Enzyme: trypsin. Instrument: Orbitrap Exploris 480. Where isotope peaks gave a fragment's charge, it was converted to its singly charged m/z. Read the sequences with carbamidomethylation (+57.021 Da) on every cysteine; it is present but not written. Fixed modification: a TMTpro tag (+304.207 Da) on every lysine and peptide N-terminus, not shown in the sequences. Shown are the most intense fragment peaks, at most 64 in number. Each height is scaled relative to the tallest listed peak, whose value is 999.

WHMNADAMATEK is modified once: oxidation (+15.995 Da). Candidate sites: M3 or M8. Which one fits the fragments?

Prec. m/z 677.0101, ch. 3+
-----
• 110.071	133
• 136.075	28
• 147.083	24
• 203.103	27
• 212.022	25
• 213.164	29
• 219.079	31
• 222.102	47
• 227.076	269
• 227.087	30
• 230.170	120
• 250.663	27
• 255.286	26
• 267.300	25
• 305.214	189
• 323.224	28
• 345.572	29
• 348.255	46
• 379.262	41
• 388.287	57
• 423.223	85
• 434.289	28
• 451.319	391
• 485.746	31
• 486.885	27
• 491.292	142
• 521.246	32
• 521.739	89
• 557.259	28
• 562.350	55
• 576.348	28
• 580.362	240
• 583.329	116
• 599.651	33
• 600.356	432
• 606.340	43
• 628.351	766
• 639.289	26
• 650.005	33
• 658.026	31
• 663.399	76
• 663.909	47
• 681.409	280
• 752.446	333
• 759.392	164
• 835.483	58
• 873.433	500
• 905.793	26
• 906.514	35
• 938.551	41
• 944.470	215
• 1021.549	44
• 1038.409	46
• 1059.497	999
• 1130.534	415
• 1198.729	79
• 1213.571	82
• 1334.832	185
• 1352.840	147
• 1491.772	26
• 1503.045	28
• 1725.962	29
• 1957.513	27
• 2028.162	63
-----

It is on M8, making the peptide WHMNADAM(+15.99)ATEK. M8, not M3, is consistent with b4 at 873.433, b6 at 1059.497 and b7 at 1130.534.

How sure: very high, 99%
Interpreted peaks: 451.319 (y1), 580.362 (y2), 681.409 (y3), 752.446 (y4), 491.292 (b1), 628.351 (b2), 759.392 (b3), 873.433 (b4), 944.470 (b5), 1059.497 (b6), 1130.534 (b7), 639.289 (b8^2), 434.289 (y1-NH3), 562.350 (y2-H2O), 663.399 (y3-H2O), 835.483 (y5-CH4SO), 906.514 (y6-CH4SO), 1021.549 (y7-CH4SO), 521.246 (b6-H2O^2), 521.739 (b6-NH3^2), 557.259 (b7-NH3^2), 1213.571 (b8-CH4SO), 600.356 (a2), 219.079 (internal AM(+15.99)), 110.071 (H immonium), 305.214 (cleaved tag)